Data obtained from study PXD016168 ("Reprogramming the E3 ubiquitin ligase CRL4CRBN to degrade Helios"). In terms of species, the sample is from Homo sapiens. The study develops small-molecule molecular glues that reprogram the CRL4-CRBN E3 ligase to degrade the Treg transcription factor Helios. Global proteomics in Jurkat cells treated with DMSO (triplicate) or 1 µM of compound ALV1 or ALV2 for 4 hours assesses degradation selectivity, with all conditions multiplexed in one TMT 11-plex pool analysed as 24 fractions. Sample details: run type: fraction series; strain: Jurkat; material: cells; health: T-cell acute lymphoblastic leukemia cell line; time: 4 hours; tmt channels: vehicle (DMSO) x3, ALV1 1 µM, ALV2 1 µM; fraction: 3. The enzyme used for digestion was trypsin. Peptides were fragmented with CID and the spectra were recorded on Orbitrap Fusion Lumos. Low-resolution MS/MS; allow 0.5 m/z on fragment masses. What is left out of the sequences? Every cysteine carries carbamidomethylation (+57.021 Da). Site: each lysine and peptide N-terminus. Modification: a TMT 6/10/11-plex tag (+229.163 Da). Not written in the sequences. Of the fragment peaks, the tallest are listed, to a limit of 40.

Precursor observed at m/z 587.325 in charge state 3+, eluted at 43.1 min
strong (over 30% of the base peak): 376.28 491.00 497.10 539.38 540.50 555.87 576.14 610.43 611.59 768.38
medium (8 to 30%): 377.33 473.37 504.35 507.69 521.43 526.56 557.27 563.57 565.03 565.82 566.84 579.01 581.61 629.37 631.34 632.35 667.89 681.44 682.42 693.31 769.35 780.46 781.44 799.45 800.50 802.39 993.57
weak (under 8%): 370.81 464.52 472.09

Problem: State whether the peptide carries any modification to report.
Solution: No modifications to list.

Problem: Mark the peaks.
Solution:
  376.28 y1 +K
  539.38 y2 +Y
  610.43 y3 +A
  681.44 y4 +A
  780.46 y5 +V
  497.10 y7^2 +PD
  629.37 y9^2 +QH
  631.34 b3 +CLQ
  768.38 b4 +H
  491.00 b6^2 +PD
  540.50 b7^2 +V
  576.14 b8^2 +A
  611.59 b9^2 +A
  693.31 b10^2 +Y
  521.43 y2-18
  581.61 p-18^3
  377.33 y1 iso1

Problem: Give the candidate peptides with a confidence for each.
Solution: CLQHPDVAAYK
Match confidence: confident

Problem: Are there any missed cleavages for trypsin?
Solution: There are none.

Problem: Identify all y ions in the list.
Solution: y1, y2, y3, y4, y5, y7 and y9.